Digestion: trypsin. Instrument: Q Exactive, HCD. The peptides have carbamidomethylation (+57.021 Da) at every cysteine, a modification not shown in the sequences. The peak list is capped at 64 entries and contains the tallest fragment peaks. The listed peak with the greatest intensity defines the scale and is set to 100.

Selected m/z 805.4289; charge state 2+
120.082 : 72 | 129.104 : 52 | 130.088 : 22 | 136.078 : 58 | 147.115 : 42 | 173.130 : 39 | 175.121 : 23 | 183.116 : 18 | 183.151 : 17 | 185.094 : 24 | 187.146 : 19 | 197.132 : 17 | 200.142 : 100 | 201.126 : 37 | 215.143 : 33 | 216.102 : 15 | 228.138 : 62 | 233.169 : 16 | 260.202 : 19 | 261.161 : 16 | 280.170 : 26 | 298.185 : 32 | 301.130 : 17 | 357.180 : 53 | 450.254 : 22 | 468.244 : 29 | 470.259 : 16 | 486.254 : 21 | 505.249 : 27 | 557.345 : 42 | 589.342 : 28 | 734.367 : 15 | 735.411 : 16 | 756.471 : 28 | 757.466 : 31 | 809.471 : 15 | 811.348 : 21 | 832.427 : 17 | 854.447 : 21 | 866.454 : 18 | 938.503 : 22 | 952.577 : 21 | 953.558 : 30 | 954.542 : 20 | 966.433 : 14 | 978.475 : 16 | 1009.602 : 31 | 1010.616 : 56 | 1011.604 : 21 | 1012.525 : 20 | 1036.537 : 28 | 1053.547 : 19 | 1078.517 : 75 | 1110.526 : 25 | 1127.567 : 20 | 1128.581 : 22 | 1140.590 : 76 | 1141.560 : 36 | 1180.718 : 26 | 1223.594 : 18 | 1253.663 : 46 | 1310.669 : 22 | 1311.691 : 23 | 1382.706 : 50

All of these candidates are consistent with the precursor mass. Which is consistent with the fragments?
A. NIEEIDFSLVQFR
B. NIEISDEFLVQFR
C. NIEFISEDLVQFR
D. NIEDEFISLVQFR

The answer is B. Number of matched b and y ions: 6 for A, 11 for B, 6 for C and 7 for D.

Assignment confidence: almost certain
Marked peaks: immonium F at 120.082, y1 at 175.121, a2 at 200.142, b2 at 228.138, b3 at 357.180, y3 at 450.254, b4 at 470.259, y6 at 809.471, y7 at 938.503, y8-NH3 at 1036.537, y8 at 1053.547, y9 at 1140.590, y10 at 1253.663, y11 at 1382.706